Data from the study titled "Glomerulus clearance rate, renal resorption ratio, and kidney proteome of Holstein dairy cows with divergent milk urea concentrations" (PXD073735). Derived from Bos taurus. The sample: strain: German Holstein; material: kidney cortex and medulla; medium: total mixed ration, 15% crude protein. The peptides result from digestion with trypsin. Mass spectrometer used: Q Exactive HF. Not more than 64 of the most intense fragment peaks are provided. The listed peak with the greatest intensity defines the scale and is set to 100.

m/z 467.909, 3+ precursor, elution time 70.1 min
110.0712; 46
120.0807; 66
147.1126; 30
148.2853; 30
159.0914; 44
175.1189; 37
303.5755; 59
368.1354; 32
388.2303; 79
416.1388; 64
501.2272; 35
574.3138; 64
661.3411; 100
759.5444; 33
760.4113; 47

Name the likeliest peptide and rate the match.
ANDDIIVSWVNR 0.99

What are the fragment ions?
159.0914 [immonium W]; 175.1189 [y1]; 388.2303 [y3]; 416.1388 [b4]; 574.3138 [y4]; 661.3411 [y5]; 760.4113 [y6]

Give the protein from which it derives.
Plastin-3 (PLS3, A7E3Q8), residues 519 to 530.

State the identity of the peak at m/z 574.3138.
The peak at m/z 574.3138 is assigned to y4, which represents the last 4 residues (WVNR), charge 1+.